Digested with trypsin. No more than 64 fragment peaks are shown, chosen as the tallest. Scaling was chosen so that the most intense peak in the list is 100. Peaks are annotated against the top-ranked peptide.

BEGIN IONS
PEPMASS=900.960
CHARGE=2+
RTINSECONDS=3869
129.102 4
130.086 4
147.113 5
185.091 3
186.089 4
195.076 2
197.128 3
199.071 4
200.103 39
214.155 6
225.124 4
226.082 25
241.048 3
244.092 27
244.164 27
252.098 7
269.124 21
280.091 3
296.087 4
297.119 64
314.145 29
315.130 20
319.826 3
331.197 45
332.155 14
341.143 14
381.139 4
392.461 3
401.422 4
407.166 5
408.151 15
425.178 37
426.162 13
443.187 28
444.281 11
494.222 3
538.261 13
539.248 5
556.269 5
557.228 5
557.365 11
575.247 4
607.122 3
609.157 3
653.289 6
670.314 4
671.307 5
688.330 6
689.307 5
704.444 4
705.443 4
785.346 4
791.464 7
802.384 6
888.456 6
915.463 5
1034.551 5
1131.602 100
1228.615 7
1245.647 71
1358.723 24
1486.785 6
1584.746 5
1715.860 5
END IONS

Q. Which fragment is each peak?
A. 129.102 is y(1)-H2O; 130.086 is y(1)-NH3; 147.113 is y(1); 185.091 is SP internal; 186.089 is NA internal; 200.103 is AQ internal; 226.082 is b(2)-H2O; 244.092 is b(2); 244.164 is y(2); 297.119 is b(3)-H2O; 314.145 is NAQ internal; 315.130 is b(3); 331.197 is y(3); 341.143 is PNE internal; 425.178 is b(4)-H2O; 426.162 is b(4)-NH3; 443.187 is b(4); 444.281 is y(4); 538.261 is b(5)-H2O; 539.248 is b(5)-NH3; 556.269 is b(5); 557.365 is y(5); 575.247 is PNESF internal; 653.289 is b(6)-NH3; 670.314 is b(6); 688.330 is PNESFI internal; 791.464 is y(7); 1034.551 is y(9); 1131.602 is y(10); 1228.615 is y(11)-NH3; 1245.647 is y(11); 1358.723 is y(12); 1486.785 is y(13)

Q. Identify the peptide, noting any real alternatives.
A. ENAQINPNESFIISPK (almost certain, 99%)

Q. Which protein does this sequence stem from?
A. Transketolase (BIZ48_01175, A0A1Q9JBK3, Helicobacter pylori), residues 276 to 291; the same sequence is also encoded elsewhere (other genes: 6).

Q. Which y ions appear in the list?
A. y1, y2, y3, y4, y5, y7, y9, y10, y11, y12 and y13.